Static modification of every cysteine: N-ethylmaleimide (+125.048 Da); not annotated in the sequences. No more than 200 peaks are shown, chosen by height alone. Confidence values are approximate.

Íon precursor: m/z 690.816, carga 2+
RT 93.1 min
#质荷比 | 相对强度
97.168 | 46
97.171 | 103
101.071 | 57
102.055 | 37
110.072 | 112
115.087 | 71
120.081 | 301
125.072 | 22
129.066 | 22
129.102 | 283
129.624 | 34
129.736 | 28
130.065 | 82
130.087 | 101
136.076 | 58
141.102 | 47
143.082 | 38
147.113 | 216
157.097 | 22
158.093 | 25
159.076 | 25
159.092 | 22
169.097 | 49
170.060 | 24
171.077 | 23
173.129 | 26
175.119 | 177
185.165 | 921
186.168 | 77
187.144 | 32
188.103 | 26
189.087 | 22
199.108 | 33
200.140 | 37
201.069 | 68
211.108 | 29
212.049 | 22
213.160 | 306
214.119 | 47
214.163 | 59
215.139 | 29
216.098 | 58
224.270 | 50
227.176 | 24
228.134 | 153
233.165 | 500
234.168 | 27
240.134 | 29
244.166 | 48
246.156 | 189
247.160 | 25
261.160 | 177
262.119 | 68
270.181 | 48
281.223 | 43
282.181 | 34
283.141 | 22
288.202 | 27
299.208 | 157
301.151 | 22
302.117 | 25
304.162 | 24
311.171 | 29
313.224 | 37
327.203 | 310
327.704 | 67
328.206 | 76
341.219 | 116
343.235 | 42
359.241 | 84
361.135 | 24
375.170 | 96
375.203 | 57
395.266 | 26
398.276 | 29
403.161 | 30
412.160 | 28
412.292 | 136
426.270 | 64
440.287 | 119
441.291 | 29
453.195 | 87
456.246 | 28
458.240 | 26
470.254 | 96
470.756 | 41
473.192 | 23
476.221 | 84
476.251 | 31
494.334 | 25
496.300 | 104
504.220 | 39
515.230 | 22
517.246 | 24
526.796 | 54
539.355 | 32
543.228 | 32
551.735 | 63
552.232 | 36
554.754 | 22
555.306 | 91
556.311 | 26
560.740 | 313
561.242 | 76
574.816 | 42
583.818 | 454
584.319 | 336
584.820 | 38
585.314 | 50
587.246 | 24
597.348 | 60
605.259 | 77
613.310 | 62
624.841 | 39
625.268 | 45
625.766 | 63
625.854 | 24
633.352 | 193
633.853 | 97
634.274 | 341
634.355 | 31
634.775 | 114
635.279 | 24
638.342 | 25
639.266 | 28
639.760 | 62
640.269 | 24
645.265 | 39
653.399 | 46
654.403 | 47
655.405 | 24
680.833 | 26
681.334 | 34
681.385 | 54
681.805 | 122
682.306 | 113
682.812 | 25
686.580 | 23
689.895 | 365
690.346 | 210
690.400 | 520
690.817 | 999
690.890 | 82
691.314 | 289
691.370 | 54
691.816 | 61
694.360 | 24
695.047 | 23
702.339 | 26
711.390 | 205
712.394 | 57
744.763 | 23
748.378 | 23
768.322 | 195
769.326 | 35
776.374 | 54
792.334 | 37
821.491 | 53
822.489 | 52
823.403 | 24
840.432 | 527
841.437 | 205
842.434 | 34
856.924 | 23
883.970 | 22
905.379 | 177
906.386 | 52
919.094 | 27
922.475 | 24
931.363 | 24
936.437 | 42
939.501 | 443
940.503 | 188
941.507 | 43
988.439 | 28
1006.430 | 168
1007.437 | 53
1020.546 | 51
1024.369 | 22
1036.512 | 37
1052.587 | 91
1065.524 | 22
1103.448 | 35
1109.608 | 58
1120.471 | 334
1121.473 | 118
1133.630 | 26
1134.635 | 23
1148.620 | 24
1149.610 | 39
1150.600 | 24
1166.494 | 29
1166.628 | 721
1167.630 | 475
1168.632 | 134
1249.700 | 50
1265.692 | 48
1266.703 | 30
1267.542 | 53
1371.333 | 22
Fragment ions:
147.113,y1
375.170,y2
476.221,y3
605.259,y4
768.322,y5
905.379,y6
453.195,y6++
1006.430,y7
1120.471,y8
560.740,y8++
1267.542,y9
634.274,y9++
261.160,b2
375.203,b3
476.251,b4
613.310,b5
776.374,b6
129.102,y1-H2O
130.087,y1-NH3
587.246,y4-H2O
1103.448,y8-NH3
551.735,y8-H2O++
625.268,y9-H2O++
625.766,y9-NH3++
458.240,b4-H2O
233.165,a2
585.314,a5
748.378,a6
681.805,p-H2O++
690.817,p++
102.055,immonium E
110.072,immonium H
120.081,immonium F
136.076,immonium Y
234.168,a2 iso1
552.232,y8-H2O++ iso1
561.242,y8++ iso1
634.775,y9++ iso1
635.279,y9++ iso2
682.306,p-H2O++ iso1
682.812,p-H2O++ iso2
691.314,p++ iso1
691.816,p++ iso2
769.326,y5 iso1
906.386,y6 iso1
1007.437,y7 iso1
1121.473,y8 iso1
Possible identities: {"LFNTHYETCK": "99%"}
Modified residues: only the fixed ones; Monoisotopic mass: 1379.6180 Da; Explained intensity: 34%; Cleavages seen: 9 of 9; Order not fixed by the main ion series: none

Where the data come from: Source organism: Drosophila melanogaster. The sample: strain: S2R+; material: cells; genotype: control knockdown (lacZ dsRNA). Digested with trypsin. The fragmentation method was HCD, and the measurements were made on Q Exactive Plus.